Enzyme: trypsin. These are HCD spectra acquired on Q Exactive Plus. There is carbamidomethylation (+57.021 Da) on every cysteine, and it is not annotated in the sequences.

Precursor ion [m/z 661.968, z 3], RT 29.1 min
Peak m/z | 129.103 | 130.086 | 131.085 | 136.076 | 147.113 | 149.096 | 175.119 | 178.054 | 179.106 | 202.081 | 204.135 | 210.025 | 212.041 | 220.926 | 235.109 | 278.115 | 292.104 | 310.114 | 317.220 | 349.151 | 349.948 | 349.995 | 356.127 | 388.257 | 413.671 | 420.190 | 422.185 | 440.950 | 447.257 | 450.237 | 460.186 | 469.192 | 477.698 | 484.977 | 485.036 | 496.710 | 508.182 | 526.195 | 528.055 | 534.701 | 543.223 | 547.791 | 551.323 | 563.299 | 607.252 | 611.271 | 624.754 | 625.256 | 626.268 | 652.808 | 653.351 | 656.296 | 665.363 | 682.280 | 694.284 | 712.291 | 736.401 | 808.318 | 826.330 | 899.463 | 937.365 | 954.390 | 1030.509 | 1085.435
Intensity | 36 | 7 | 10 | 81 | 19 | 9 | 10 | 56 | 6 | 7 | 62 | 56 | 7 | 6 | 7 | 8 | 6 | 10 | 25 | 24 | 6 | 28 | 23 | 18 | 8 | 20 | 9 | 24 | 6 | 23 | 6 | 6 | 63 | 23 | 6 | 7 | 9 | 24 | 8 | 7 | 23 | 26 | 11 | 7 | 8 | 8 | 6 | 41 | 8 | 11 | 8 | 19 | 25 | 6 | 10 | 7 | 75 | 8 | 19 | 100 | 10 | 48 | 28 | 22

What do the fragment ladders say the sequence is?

With m/z 661.968 and charge 3+, the precursor has a neutral mass of 1982.882 Da.

Starting from water plus a proton (19.018), the y series reads from the C-terminus:
y1 147.113: +128.095 = K
y2 204.135: +57.022 = G
y3 317.220: +113.085 = L/I
y4 388.257: +71.037 = A
y5 551.323: +163.066 = Y
y6 665.363: +114.040 = N
y7 736.401: +71.038 = A
y8 899.463: +163.062 = Y
y9 1030.509: +131.046 = M
Subtracting the last y ion from MH+: 953.38 = an unassigned stretch

b series, N-terminal residue first, counted from a proton (1.007):
b ion 310.114: +309.107 = an unassigned stretch
b ion 526.195: +216.081 = maybe D + T, or E + S; order not shown
b ion 625.256: +99.061 = V
b ion 712.291: +87.035 = S
b ion 826.330: +114.039 = N
b ion 954.390: +128.060 = Q
b ion 1085.435: +131.045 = M

These singly charged ions give only part of the sequence: [309.107 Da][216.081 Da]VSNQMYANYALGK. I and L are not distinguished.

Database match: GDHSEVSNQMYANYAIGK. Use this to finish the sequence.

GDH accounts for the 309.107 gap (calc. 309.107).
SE accounts for the 216.081 gap (calc. 216.075).
Total: 1982.879 Da calculated, 1982.882 Da from the precursor.

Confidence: 0.99
Marked peaks: 147.113 y1; 204.135 y2; 317.220 y3; 388.257 y4; 551.323 y5; 665.363 y6; 736.401 y7; 899.463 y8; 450.237 y8++; 1030.509 y9; 310.114 b3; 526.195 b5; 625.256 b6; 712.291 b7; 826.330 b8; 413.671 b8++; 954.390 b9; 477.698 b9++; 1085.435 b10; 543.223 b10++; 624.754 b11++; 129.103 y1-H2O; 130.086 y1-NH3; 292.104 b3-H2O; 508.182 b5-H2O; 607.252 b6-H2O; 694.284 b7-H2O; 808.318 b8-H2O; 937.365 b9-NH3; 469.192 b9-NH3++; 534.701 b10-NH3++; 656.296 parent-NH3+++; 202.081 internal SN; 235.109 internal YA; 278.115 internal NY; 349.151 internal YAN; 420.190 internal ANYA; 136.076 Imm-Y